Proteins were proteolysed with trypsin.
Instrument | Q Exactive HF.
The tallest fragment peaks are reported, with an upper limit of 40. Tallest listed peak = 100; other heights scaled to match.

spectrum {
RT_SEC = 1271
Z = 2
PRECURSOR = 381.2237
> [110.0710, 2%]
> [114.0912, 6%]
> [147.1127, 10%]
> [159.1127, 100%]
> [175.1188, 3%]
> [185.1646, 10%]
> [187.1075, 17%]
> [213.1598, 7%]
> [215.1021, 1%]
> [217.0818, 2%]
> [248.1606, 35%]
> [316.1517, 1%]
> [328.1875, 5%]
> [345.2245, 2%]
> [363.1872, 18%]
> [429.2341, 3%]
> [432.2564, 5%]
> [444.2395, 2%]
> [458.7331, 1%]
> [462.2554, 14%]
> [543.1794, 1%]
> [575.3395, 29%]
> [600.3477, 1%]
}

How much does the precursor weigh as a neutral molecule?
A neutral mass of 760.433 Da follows from (m/z − 1.00728) × 2.

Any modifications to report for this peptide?
No modifications to list.

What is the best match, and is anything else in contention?
SVIVDTK
Estimated probability: 0.98

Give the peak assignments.
147.11 y1, 159.11 a2, 185.16 internal VI-28, 187.11 b2, 213.16 internal VI, 215.10 internal VD, 217.08 internal DT, 248.16 y2, 316.15 internal VDT, 328.19 internal IVD, 363.19 y3, 429.23 internal IVDT, 462.26 y4, 575.34 y5
Looks chimeric with: NMHC[+57.0215]PASGIR [z=3] - 175.12 y1, 345.22 y3, 432.26 y4, 543.18 b4, 600.35 y6